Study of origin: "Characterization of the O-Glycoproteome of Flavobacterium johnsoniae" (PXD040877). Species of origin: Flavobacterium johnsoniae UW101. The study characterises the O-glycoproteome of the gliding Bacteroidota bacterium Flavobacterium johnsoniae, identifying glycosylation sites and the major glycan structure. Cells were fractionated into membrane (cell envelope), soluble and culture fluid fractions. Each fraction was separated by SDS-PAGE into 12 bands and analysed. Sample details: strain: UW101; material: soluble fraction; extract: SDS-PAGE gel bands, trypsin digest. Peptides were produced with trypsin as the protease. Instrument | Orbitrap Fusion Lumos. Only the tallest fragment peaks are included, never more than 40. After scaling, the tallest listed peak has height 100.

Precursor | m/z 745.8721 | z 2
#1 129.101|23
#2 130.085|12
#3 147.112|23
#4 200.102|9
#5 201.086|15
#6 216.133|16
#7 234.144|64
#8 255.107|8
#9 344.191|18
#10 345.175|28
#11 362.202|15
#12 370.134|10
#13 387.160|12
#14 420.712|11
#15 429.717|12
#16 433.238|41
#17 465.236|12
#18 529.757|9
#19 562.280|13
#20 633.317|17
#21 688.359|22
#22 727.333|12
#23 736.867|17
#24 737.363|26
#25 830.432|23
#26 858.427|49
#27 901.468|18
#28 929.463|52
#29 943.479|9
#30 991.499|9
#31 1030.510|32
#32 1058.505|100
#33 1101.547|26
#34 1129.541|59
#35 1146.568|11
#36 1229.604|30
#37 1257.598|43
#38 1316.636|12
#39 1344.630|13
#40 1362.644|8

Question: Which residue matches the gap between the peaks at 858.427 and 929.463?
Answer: The match is alanine (A): gap 71.036, residue mass 71.037.

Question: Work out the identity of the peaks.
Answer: 147.112 -> y1, 234.144 -> y2, 362.202 -> y3, 433.238 -> y4, 562.280 -> y5, 633.317 -> y6, 991.499 -> y10, 688.359 -> y13(2+), 387.160 -> b3, 858.427 -> b8, 429.717 -> b8(2+), 929.463 -> b9, 465.236 -> b9(2+), 1058.505 -> b10, 529.757 -> b10(2+), 1129.541 -> b11, 1257.598 -> b12, 1344.630 -> b13, 129.101 -> y1-18, 130.085 -> y1-17, 216.133 -> y2-18, 344.191 -> y3-18, 345.175 -> y3-17, 255.107 -> b2-17, 370.134 -> b3-17, 727.333 -> b7-18, 420.712 -> b8-18(2+), 830.432 -> a8, 901.468 -> a9, 1030.510 -> a10, 1101.547 -> a11, 1229.604 -> a12, 1316.636 -> a13, 736.867 -> prec-18(2+), 737.363 -> prec-17(2+), 200.102 -> int. AQ, 201.086 -> int. AE

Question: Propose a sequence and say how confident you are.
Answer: DRDLGSTIAEAQSK
Assignment confidence: 99%

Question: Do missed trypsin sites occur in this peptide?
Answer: 1 missed, following R2.

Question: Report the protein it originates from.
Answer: Heavy metal efflux pump, CzcA family (Fjoh_2731, A5FGC2), residues 827 to 840.